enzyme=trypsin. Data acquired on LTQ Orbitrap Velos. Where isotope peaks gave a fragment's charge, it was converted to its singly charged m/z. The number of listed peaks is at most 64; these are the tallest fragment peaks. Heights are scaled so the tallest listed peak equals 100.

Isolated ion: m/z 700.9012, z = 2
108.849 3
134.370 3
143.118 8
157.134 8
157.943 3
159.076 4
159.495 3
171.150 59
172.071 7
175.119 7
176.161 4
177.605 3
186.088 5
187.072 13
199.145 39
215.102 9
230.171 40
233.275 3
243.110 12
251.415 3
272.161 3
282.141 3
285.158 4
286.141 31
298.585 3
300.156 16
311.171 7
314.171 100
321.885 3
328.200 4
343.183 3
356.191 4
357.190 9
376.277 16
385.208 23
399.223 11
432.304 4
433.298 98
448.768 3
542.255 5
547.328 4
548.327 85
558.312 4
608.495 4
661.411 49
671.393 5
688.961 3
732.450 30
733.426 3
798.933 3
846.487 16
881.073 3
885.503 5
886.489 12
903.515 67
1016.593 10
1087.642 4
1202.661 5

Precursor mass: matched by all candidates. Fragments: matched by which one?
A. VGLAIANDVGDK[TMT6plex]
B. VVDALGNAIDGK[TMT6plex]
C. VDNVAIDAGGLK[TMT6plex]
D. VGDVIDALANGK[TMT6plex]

The answer is B. Matched ions (b and y): 2 for A, 13 for B, 2 for C and 2 for D.

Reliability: near certain
Identified fragments: y1 at 376.277, y2 at 433.298, y3 at 548.327, y4 at 661.411, y5 at 732.450, y6 at 846.487, y7 at 903.515, y8 at 1016.593, y9 at 1087.642, y10 at 1202.661, b2 at 199.145, b3 at 314.171, b4 at 385.208, y7-18 at 885.503, y7-17 at 886.489, a2 at 171.150, internal DA-28 at 159.076, internal GN at 172.071, internal NA at 186.088, internal DA at 187.072, internal VD at 215.102, internal GNA at 243.110, internal LGN at 285.158, internal VDA at 286.141, internal DAL at 300.156, internal ALGN at 356.191, internal VDAL at 399.223, tag ion at 230.171